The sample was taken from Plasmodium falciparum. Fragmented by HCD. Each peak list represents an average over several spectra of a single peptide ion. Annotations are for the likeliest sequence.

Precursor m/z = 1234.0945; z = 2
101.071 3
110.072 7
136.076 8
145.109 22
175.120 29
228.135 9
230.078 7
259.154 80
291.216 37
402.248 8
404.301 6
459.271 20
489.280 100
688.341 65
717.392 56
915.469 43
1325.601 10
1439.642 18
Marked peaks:
mz,ion
175.120,y1 +R
402.248,y3 +NI
489.280,y4 +S
717.392,y6 +ID
1325.601,y11
1439.642,y12 +N
259.154,b1 +[+144.1021]-N
459.271,b3 +IS
688.341,b5 +DN
915.469,b7 +LN
228.135,internal NL
230.078,internal DN
136.076,Y immonium
145.109,tag ion
Putative peptide: [+144.1021]-NISDNLNINNSEYDIDSNIR
Match probability: 99%
PTMs: an iTRAQ 4-plex tag on the N-terminus; Chemical formula: C99[13C]3H163N30[15N]O40; Theoretical neutral mass: 2466.1745 Da